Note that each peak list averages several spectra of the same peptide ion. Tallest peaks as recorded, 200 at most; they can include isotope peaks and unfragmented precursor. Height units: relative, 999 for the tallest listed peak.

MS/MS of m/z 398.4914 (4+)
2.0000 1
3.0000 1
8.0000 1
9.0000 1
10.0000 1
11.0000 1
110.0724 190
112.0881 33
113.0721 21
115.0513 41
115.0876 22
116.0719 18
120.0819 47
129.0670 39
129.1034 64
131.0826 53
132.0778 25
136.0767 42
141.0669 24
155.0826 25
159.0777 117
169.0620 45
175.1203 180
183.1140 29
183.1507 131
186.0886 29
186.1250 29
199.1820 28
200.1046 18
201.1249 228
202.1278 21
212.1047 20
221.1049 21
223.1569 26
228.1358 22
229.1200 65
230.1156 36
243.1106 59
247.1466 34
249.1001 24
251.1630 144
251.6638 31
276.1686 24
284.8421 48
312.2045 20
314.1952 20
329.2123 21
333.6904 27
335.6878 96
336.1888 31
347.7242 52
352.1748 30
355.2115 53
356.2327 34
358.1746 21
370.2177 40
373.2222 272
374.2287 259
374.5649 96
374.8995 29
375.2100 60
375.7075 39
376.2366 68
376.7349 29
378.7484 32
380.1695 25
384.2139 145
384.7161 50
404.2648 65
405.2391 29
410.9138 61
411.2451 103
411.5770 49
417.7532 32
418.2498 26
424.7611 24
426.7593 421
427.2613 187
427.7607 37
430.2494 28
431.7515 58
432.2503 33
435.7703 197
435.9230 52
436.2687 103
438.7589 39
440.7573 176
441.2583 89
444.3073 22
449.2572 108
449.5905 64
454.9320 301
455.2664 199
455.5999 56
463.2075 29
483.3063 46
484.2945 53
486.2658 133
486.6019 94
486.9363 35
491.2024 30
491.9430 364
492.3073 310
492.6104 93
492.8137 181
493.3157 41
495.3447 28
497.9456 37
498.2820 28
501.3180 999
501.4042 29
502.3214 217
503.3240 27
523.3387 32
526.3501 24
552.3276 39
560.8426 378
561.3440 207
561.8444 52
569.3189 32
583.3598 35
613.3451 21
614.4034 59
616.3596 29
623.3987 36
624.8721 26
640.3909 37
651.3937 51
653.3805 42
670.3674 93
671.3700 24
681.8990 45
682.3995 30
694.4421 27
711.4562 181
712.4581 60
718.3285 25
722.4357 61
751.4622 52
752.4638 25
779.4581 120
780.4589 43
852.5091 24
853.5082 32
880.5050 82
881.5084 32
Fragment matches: 404.26 = y3 +TRK; 501.32 = y4 +P; 251.16 = y4²⁺; 614.40 = y5 +L; 711.46 = y6 +P; 356.23 = y6²⁺; 159.08 = b2 +TG; 230.12 = b3 +A; 358.17 = b4 +Q; 613.35 = b6 +VR; 670.37 = b7 +G; 335.69 = b7²⁺; 384.21 = b8²⁺ +P; 880.51 = b9 +I; 440.76 = b9²⁺; 129.10 = y1-H2O; 483.31 = y4-H2O; 484.29 = y4-NH3; 141.07 = b2-H2O; 212.10 = b3-H2O; 375.21 = b8-H2O²⁺; 431.75 = b9-H2O²⁺; 131.08 = a2; 852.51 = a9; 355.21 = internal PTR; 441.26 = internal QVRG; 112.09 = imm. R-NH3; 251.66 = y4²⁺ iso1; 336.19 = b7²⁺ iso1; 375.71 = b8-H2O²⁺ iso1; 384.72 = b8²⁺ iso1; 432.25 = b9-H2O²⁺ iso1; 502.32 = y4 iso1; 503.32 = y4 iso2; 671.37 = b7 iso1; 712.46 = y6 iso1; 881.51 = b9 iso1
Likeliest peptide: TGAQVRGPIPLPTRK
Reliability: confident, 99%
Mods: none; Chemical formula: C70H123N23O19; Theoretical neutral mass: 1589.9366 Da; Protein's organism: Escherichia coli

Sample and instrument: The sample is from Escherichia coli. Method used for fragmentation: HCD.